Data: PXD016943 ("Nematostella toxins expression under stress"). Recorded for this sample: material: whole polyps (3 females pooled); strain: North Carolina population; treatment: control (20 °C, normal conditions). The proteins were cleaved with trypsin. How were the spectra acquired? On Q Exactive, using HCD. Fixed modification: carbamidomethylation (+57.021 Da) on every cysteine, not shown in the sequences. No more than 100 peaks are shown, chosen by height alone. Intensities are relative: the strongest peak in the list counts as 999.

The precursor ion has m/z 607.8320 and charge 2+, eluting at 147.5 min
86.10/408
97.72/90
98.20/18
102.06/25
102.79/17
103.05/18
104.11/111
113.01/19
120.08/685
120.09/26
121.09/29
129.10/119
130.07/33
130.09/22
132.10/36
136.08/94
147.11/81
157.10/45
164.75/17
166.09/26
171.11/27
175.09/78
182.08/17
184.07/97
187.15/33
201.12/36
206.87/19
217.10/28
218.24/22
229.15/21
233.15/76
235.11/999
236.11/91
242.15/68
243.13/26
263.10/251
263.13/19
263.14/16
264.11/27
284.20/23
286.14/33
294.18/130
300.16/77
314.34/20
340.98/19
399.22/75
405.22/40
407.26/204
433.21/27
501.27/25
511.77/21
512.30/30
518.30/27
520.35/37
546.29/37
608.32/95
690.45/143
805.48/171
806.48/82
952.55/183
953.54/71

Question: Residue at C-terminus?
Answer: Residue: lysine (K).

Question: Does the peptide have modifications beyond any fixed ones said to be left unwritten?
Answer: Negative.

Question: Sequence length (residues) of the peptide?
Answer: 10 amino acid residues.

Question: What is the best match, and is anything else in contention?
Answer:
1. DFFDGIILFK [99%]

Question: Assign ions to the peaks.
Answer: y_1 147.11; y_2 294.18; y_3 407.26; y_4 520.35; y_6 690.45; y_7 805.48; y_8 952.55; b_2 263.10; y_1-H2O 129.10; y_1-NH3 130.09; a_2 235.11; int. GI 171.11; int. GII 284.20; int. DGI 286.14; int. DGII 399.22; int. FDGI 433.21; Imm-L/I 86.10; Imm-F 120.08; Imm-F iso1 121.09; a_2 iso1 236.11; b_2 iso1 264.11; y_7 iso1 806.48

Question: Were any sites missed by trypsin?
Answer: There are none.

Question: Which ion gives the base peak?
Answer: Peak m/z 235.11 -> a_2: the first 2 residues (DF), charge 1+, minus CO.